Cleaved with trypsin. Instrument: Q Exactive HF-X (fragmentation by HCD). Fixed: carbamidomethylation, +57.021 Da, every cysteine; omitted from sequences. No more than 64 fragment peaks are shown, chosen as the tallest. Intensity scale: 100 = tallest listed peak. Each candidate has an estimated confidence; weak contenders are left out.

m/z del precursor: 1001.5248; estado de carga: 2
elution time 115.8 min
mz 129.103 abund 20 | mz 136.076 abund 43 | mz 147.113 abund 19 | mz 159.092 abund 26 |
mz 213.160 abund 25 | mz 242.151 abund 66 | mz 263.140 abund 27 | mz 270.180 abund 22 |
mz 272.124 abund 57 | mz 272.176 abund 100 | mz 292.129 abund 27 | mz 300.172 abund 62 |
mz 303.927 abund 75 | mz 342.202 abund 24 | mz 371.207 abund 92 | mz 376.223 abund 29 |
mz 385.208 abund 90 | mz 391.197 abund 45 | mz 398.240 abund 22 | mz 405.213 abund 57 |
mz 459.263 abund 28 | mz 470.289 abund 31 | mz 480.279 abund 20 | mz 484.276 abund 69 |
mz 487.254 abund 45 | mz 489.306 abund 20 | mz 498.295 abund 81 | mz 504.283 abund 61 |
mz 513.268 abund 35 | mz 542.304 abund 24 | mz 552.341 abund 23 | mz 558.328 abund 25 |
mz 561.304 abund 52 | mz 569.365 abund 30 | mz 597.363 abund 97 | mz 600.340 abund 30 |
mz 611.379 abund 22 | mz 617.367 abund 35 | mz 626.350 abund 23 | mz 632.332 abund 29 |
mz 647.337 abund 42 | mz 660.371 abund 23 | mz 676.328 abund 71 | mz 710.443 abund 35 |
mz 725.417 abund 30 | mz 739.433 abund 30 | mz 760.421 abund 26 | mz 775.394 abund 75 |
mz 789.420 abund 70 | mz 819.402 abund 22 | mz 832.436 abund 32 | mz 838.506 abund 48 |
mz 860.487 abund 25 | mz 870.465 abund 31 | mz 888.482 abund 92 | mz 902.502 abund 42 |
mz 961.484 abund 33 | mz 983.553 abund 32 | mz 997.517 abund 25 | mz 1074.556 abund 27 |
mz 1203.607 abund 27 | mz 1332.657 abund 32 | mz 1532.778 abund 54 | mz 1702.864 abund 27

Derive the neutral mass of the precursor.
The expression (m/z − 1.00728) × 2 evaluates to 2001.035 Da.

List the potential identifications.
WIAVSLEELESIDQEIK (secure, 99%)

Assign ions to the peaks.
147.113 [y1], 632.332 [y5], 832.436 [y7], 961.484 [y8], 1074.556 [y9], 1203.607 [y10], 1332.657 [y11], 1532.778 [y13], 1702.864 [y15], 300.172 [b2], 371.207 [b3], 129.103 [y1-H2O], 272.176 [a2], 159.092 [imm(W)]

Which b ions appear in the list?
b2 and b3.

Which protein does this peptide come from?
Immunoglobulin-binding protein 1 (Igbp1, Q61249), residues 201 to 217.

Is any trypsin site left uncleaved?
No missed sites.

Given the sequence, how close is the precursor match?
Since the calculated m/z is 1001.5226, the error works out to +2.2 ppm.